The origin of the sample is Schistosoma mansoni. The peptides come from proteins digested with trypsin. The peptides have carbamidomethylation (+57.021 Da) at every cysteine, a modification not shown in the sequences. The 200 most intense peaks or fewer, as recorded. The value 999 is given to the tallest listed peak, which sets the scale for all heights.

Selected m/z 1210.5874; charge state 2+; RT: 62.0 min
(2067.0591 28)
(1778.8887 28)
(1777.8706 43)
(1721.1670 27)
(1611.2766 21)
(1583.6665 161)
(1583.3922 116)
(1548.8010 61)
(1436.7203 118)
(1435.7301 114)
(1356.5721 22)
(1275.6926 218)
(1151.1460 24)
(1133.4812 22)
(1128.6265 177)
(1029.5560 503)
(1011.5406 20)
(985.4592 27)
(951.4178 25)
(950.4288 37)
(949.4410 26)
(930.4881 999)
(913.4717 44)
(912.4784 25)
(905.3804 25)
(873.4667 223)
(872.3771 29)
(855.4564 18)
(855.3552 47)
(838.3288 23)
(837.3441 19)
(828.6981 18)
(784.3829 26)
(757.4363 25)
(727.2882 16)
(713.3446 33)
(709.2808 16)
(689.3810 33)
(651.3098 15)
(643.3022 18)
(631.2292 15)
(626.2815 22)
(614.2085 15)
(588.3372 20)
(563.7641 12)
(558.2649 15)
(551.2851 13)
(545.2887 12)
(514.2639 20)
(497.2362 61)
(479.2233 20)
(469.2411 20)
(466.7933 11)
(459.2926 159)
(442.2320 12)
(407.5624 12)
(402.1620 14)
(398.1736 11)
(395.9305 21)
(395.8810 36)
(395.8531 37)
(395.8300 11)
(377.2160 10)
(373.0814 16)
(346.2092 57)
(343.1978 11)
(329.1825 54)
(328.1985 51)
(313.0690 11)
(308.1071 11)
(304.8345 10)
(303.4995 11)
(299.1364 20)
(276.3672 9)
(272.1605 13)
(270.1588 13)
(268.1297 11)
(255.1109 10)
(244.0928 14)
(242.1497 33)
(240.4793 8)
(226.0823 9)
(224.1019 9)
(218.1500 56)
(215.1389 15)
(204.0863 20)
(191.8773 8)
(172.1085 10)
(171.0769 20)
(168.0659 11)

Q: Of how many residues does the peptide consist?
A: Number of residues: 23.

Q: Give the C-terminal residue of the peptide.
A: The residue is lysine (K).

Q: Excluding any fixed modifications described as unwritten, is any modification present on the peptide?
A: Modifications to report: none.

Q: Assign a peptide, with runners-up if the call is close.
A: AGLTGNENDLCFVVGPSTELQAK [99%]

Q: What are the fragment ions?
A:
y9: 930.4881
y10: 1029.5560
y8: 873.4667
y12: 1275.6926
y11: 1128.6265
y4: 459.2926
y13: 1435.7301
b6-NH3: 497.2362
y14: 1548.8010
y3: 346.2092
y2: 218.1500
y3-NH3: 329.1825
y3-H2O: 328.1985
b9-NH3: 855.3552
y9-NH3: 913.4717
y16: 1777.8706
y6: 689.3810
b3: 242.1497
b9: 872.3771
y16 13C: 1778.8887
b10: 985.4592
y9-H2O: 912.4784
b7-NH3: 626.2815
y5: 588.3372
y10-H2O: 1011.5406
b6: 514.2639
y8-H2O: 855.4564
b7: 643.3022
int LT: 215.1389
int TGNE: 402.1620
int NE: 244.0928
int GLT: 272.1605
int ELQA: 442.2320
int CF: 308.1071
b4: 343.1978
int NE-H2O: 226.0823